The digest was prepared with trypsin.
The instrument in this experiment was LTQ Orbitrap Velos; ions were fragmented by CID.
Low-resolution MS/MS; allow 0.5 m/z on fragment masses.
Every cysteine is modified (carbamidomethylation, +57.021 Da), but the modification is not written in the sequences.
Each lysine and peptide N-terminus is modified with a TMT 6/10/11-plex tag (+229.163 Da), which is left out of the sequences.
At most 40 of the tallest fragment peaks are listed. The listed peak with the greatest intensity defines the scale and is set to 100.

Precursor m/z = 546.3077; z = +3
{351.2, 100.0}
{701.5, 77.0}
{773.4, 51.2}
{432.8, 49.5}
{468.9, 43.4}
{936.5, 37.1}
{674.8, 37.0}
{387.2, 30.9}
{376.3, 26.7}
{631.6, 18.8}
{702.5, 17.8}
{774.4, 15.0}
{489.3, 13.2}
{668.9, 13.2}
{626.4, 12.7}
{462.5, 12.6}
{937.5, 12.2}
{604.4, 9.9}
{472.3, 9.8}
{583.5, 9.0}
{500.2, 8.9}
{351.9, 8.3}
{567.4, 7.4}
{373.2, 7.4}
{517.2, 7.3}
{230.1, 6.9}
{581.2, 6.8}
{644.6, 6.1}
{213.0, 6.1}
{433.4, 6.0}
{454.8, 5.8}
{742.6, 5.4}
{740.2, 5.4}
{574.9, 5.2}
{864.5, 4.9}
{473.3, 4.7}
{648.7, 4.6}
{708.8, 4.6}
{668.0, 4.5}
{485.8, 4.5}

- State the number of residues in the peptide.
  Residue count: 11.

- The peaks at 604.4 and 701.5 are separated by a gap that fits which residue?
  For a gap of 97.1, the match is proline (P), with residue mass 97.1.

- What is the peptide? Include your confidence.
  1. GGQPGFYPDIK [99%]

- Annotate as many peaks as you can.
  376.3 is y1, 489.3 is y2, 604.4 is y3, 701.5 is y4, 351.2 is y4(2+), 864.5 is y5, 432.8 is y5(2+), 583.5 is y8(2+), 472.3 is b3, 626.4 is b5, 773.4 is b6, 387.2 is b6(2+), 936.5 is b7, 468.9 is b7(2+), 517.2 is b8(2+), 631.6 is b10(2+), 702.5 is y4+i, 774.4 is b6+i, 937.5 is b7+i

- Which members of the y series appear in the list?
  y1, y2, y3, y4, y5 and y8.

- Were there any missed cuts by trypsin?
  No, none.

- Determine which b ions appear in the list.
  b3, b5, b6, b7, b8 and b10.